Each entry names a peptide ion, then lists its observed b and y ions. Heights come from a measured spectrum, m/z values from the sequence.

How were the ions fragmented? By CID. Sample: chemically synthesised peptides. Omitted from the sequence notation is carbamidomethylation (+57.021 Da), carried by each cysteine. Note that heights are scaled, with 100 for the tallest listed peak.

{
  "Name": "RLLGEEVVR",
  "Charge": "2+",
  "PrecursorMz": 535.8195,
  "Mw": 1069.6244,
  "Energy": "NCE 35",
  "peak_list": [[175.119,56,"y1"],[270.192,6,"b2"],[274.187,6,"y2"],[316.174,8,"y5(2+)"],[373.256,67,"y3"],[383.277,8,"b3"],[399.229,3,"b7(2+)"],[440.298,8,"b4"],[457.769,6,"y8(2+)"],[502.298,67,"y4"],[569.341,56,"b5"],[631.341,3,"y5"],[688.362,22,"y6"],[698.383,94,"b6"],[797.452,75,"b7"],[801.446,42,"y7"],[896.520,100,"b8"],[914.531,58,"y8"]]
}

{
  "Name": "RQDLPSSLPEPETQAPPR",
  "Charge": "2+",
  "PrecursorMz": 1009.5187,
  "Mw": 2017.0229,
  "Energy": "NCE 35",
  "peak_list": [[369.224,9,"y3"],[400.194,64,"b3"],[440.262,5,"y4"],[513.278,19,"b4"],[568.320,2,"y5"],[669.368,37,"y6"],[697.363,2,"b6"],[753.383,3,"y14(2+)"],[784.395,5,"b7"],[798.410,1,"y7"],[867.439,1,"y16(2+)"],[895.463,100,"y8"],[897.479,20,"b8"],[994.532,11,"b9"],[1121.559,30,"y10"],[1123.574,81,"b10"],[1220.627,1,"b11"],[1234.643,8,"y11"],[1321.675,11,"y12"],[1349.670,31,"b12"],[1408.707,8,"y13"],[1450.717,3,"b13"],[1505.759,55,"y14"],[1578.776,7,"b14"],[1618.844,99,"y15"],[1649.813,27,"b15"],[1733.870,8,"y16"],[1843.918,2,"b17"],[1861.929,7,"y17"]]
}

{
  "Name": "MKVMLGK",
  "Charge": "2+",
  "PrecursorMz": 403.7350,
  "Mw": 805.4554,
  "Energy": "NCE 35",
  "peak_list": [[147.113,2,"y1"],[204.134,4,"y2"],[260.143,15,"b2"],[317.218,7,"y3"],[338.215,11,"y6(2+)"],[359.211,9,"b3"],[448.259,19,"y4"],[490.252,3,"b4"],[547.327,100,"y5"],[603.336,4,"b5"],[660.357,3,"b6"],[675.422,22,"y6"]]
}

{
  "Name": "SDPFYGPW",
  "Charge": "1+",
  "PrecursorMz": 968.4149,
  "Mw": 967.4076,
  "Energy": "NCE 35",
  "peak_list": [[302.150,12,"y2"],[359.171,7,"y3"],[447.187,2,"b4"],[522.235,15,"y4"],[610.251,46,"b5"],[667.272,49,"b6"],[764.325,10,"b7"],[766.356,100,"y6"]]
}

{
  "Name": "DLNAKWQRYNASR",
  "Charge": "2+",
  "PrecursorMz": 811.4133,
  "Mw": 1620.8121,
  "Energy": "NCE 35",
  "peak_list": [[343.161,2,"b3"],[414.198,3,"b4"],[447.231,2,"y4"],[588.301,1,"b9(2+)"],[604.818,3,"y9(2+)"],[610.294,8,"y5"],[640.336,10,"y10(2+)"],[680.841,1,"b11(2+)"],[697.358,4,"y11(2+)"],[724.357,4,"b12(2+)"],[728.373,4,"b6"],[753.900,100,"y12(2+)"],[766.395,1,"y6"],[1012.532,2,"b8"],[1080.533,2,"y8"],[1175.596,1,"b9"],[1289.639,1,"b10"],[1360.676,1,"b11"],[1447.708,3,"b12"]]
}

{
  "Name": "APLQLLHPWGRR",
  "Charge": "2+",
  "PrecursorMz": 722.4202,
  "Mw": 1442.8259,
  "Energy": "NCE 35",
  "peak_list": [[282.181,6,"b3"],[331.220,2,"y2"],[387.237,2,"b7(2+)"],[388.242,4,"y3"],[404.720,3,"y6(2+)"],[410.240,16,"b4"],[435.763,7,"b8(2+)"],[461.262,6,"y7(2+)"],[517.804,11,"y8(2+)"],[523.324,20,"b5"],[528.803,2,"b9(2+)"],[557.314,8,"b10(2+)"],[574.321,12,"y4"],[581.833,31,"y9(2+)"],[635.364,17,"b11(2+)"],[636.408,40,"b6"],[638.375,22,"y10(2+)"],[671.374,60,"y5"],[686.902,24,"y11(2+)"],[773.467,100,"b7"],[808.432,29,"y6"],[870.520,6,"b8"],[921.517,16,"y7"],[1034.601,10,"y8"],[1056.599,12,"b9"],[1113.620,4,"b10"],[1162.659,7,"y9"],[1269.721,78,"b11"],[1275.743,2,"y10"]]
}

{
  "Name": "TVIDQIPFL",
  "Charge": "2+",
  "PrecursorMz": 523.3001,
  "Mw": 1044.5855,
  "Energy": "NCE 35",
  "peak_list": [[201.123,4,"b2"],[279.170,6,"y2"],[376.223,100,"y3"],[429.234,2,"b4"],[489.307,24,"y4"],[557.293,18,"b5"],[670.377,75,"b6"],[767.430,4,"b7"],[845.477,4,"y7"],[914.498,26,"b8"]]
}

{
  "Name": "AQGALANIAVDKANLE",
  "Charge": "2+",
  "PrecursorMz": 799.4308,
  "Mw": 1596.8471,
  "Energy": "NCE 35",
  "peak_list": [[257.124,2,"b3"],[261.145,5,"y2"],[328.162,3,"b4"],[375.187,4,"y3"],[441.246,5,"b5"],[446.225,3,"y4"],[512.283,7,"b6"],[574.320,13,"y5"],[576.822,3,"b12(2+)"],[612.341,5,"b13(2+)"],[626.326,10,"b7"],[669.362,24,"b14(2+)"],[671.372,3,"y13(2+)"],[689.346,32,"y6"],[699.883,3,"y14(2+)"],[725.904,100,"b15(2+)"],[739.410,25,"b8"],[763.912,2,"y15(2+)"],[788.415,13,"y7"],[810.447,9,"b9"],[859.452,64,"y8"],[909.515,20,"b10"],[972.536,14,"y9"],[1024.542,14,"b11"],[1086.579,29,"y10"],[1152.637,9,"b12"],[1157.616,23,"y11"],[1223.674,21,"b13"],[1270.700,10,"y12"],[1337.717,10,"b14"],[1341.737,1,"y13"],[1398.759,9,"y14"]]
}

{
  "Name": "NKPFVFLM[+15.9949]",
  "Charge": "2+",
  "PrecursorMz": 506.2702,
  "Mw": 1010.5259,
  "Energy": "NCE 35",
  "peak_list": [[166.053,11,"y1"],[243.145,22,"b2"],[244.137,2,"b4(2+)"],[279.137,14,"y2"],[423.747,3,"b7(2+)"],[426.206,50,"y3"],[449.249,6,"y7(2+)"],[487.266,10,"b4"],[525.274,4,"y4"],[586.335,43,"b5"],[672.343,1,"y5"],[733.403,21,"b6"],[769.395,100,"y6"],[846.487,34,"b7"],[897.490,4,"y7"]]
}

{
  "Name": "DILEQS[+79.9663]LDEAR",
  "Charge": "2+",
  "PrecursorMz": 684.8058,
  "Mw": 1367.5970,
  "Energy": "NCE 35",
  "peak_list": [[229.118,14,"b2"],[246.156,16,"y2"],[342.202,11,"b3"],[375.199,13,"y3"],[449.687,4,"y7(2+)"],[471.245,14,"b4"],[490.226,25,"y4"],[514.208,8,"y8(2+)"],[570.750,100,"y9(2+)"],[599.304,24,"b5"],[603.310,8,"y5"],[627.292,30,"y10(2+)"],[766.302,2,"b6"],[770.308,15,"y6"],[879.386,3,"b7"],[898.367,9,"y7"],[994.413,7,"b8"],[1027.409,11,"y8"],[1123.455,8,"b9"],[1140.493,9,"y9"],[1194.493,6,"b10"]]
}

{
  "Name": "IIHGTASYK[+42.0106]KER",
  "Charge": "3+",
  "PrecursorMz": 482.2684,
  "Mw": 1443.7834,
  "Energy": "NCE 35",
  "peak_list": [[175.119,1,"y1"],[227.175,4,"b2"],[301.685,1,"y4(2+)"],[304.162,1,"y2"],[364.234,9,"b3"],[383.216,3,"y5(2+)"],[426.732,1,"y6(2+)"],[432.257,4,"y3"],[462.251,1,"y7(2+)"],[512.775,3,"y8(2+)"],[541.285,41,"y9(2+)"],[593.341,1,"b6"],[602.362,3,"y4"],[609.815,100,"y10(2+)"],[635.843,3,"b11(2+)"],[666.357,6,"y11(2+)"],[765.425,5,"y5"]]
}

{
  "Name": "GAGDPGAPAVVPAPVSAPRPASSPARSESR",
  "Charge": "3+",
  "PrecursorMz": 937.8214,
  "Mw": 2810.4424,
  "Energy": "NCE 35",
  "peak_list": [[526.226,14,"b7"],[876.461,3,"y17(2+)"],[882.973,5,"b20(2+)"],[892.452,5,"b11"],[960.506,54,"y19(2+)"],[962.008,19,"b22(2+)"],[1010.040,22,"y20(2+)"],[1059.574,11,"y21(2+)"],[1060.542,3,"b13"],[1095.093,5,"y22(2+)"],[1143.619,100,"y23(2+)"],[1144.571,51,"y11"],[1179.138,5,"y24(2+)"],[1207.649,5,"y25(2+)"],[1256.663,11,"b15"],[1275.657,8,"b28(2+)"]]
}

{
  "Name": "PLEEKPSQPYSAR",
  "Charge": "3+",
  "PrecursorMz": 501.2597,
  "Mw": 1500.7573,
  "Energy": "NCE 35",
  "peak_list": [[167.098,1,"y3(2+)"],[175.119,2,"y1"],[211.144,18,"b2"],[246.156,2,"y2"],[297.156,27,"y5(2+)"],[333.188,11,"y3"],[340.187,8,"b3"],[347.692,1,"b6(2+)"],[361.185,1,"y6(2+)"],[391.208,1,"b7(2+)"],[453.227,8,"y8(2+)"],[455.237,12,"b8(2+)"],[469.229,11,"b4"],[496.251,5,"y4"],[517.275,13,"y9(2+)"],[581.796,17,"y10(2+)"],[585.295,2,"b10(2+)"],[593.304,88,"y5"],[597.324,5,"b5"],[628.812,11,"b11(2+)"],[646.318,100,"y11(2+)"],[664.330,4,"b12(2+)"],[694.377,9,"b6"],[702.859,46,"y12(2+)"],[721.363,4,"y6"],[781.409,2,"b7"],[808.395,2,"y7"],[905.448,21,"y8"],[909.468,9,"b8"]]
}